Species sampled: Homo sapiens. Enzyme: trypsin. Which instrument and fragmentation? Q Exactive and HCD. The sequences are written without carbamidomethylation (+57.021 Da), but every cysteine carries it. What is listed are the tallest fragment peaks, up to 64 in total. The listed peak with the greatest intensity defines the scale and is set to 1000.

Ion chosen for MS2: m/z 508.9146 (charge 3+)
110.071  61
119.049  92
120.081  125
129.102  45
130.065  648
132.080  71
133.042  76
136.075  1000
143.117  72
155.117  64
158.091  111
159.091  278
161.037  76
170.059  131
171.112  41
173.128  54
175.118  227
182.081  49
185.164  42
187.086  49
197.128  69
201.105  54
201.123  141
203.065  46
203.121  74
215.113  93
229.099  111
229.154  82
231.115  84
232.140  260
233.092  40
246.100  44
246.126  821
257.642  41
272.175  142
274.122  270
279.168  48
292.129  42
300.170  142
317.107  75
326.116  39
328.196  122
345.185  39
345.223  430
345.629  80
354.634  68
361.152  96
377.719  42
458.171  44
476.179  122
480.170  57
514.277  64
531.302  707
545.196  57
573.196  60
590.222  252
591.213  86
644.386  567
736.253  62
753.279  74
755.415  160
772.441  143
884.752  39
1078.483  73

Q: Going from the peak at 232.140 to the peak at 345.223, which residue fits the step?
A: The distance between the peaks is 113.083, which fits the residue mass of leucine or isoleucine (L/I), 113.084.

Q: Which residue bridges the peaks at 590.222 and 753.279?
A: The separation is 163.057, consistent with tyrosine (Y) at residue mass 163.063.

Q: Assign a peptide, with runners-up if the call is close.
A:
  CISDNYQLWLGR - confident, 99%

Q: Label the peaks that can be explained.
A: imm. Y 136.075, a2 246.126, y4 531.302, y5 644.386, y3 345.223, imm. W 159.091, b2 274.122, y2 232.140, b5 590.222, y1 175.118, y6-NH3 755.415, y6 772.441, int. LW 300.170, int. LW-CO 272.175, int. IS 201.123, b4 476.179, y3-NH3 328.196, y1-NH3 158.091, b3 361.152, y2-NH3 215.113, a1 133.042, int. SDN 317.107, b6 753.279, int. LG-CO 143.117, y4-NH3 514.277, b6-NH3 736.253, b5-NH3 573.196, int. SDNY 480.170, int. IS-CO 173.128, int. SD 203.065, b4-H2O 458.171, int. YQ 292.129, y4-NH3(2+) 257.642, int. LG 171.112

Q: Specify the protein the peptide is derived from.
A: Kallikrein-1 (KLK1, P06870), residues 66 to 77.